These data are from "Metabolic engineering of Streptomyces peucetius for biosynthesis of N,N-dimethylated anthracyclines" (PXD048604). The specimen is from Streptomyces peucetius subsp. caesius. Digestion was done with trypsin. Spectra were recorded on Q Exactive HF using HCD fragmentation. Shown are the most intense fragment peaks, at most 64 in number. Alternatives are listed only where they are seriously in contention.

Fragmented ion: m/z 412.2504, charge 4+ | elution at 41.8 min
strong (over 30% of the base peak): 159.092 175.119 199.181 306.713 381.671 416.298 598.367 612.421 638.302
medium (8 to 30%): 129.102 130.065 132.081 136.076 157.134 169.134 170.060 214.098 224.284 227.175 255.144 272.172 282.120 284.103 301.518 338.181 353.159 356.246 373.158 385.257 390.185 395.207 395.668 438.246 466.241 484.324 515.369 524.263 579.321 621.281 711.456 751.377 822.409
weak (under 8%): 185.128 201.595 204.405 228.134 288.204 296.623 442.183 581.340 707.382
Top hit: IASGHLLGADVPVKLR, probability 0.99
Mods: none; Formula: C74H128N22O20; Calculated monoisotopic mass: 1644.9675 Da; Precursor error: +3.0 ppm; Share of listed intensity explained: 35%; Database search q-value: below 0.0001; Protein match: Malate dehydrogenase (mdh, A0ABY6IAB7); Location: 25-40; Protein's organism: Streptomyces peucetius; Order taken from the database: I1-A2, S3-H5, L7-D10
Ion assignments:
- a2, 157.13
- y1, 175.12
- b2, 185.13
- int(SGH), 282.12
- y2, 288.20
- y5++, 306.71
- int(ASGH), 353.16
- y6++, 356.25
- int(SGHL), 395.21
- y3, 416.30
- a5, 438.25
- b5, 466.24
- y4, 515.37
- b6, 579.32
- y5, 612.42
Looks chimeric with: ILNVLPR/2 at m/z 412.77, with b2 227.18, y2 272.17, y3 385.26, y4 484.32, y5 598.37, y6 711.46